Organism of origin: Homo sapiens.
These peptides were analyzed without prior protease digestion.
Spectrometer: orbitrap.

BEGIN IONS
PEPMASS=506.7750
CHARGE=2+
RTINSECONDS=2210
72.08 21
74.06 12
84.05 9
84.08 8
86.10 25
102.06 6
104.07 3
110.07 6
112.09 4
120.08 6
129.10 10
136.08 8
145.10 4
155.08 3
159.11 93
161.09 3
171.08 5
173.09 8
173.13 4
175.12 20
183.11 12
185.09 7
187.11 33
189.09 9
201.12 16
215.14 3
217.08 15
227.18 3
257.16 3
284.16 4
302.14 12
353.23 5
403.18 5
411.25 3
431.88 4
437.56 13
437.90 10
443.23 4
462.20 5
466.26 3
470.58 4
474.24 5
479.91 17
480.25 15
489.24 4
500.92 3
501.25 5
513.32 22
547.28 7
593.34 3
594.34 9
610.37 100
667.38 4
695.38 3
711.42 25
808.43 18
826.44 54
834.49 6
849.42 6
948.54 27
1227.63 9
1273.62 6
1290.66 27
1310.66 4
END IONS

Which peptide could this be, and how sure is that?
* SVDTPPAAVR (firm)

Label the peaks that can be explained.
175.12 = y1 +R, 513.32 = y5, 257.16 = y5++, 610.37 = y6 +P, 711.42 = y7 +T, 826.44 = y8 +D, 187.11 = b2 +SV, 302.14 = b3 +D, 403.18 = b4 +T, 593.34 = y6-NH3, 808.43 = y8-H2O, 159.11 = a2, 189.09 = int DT-CO, 217.08 = int DT, 72.08 = immonium V, 74.06 = immonium T, 112.09 = immonium R-NH3

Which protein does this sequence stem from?
Forkhead box protein K2 (FOXK2, Q01167), residues 645 to 654.

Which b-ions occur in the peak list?
b2, b3 and b4.

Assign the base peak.
That's y6 at m/z 610.37, in other words the last 6 residues (PPAAVR), charge 1+.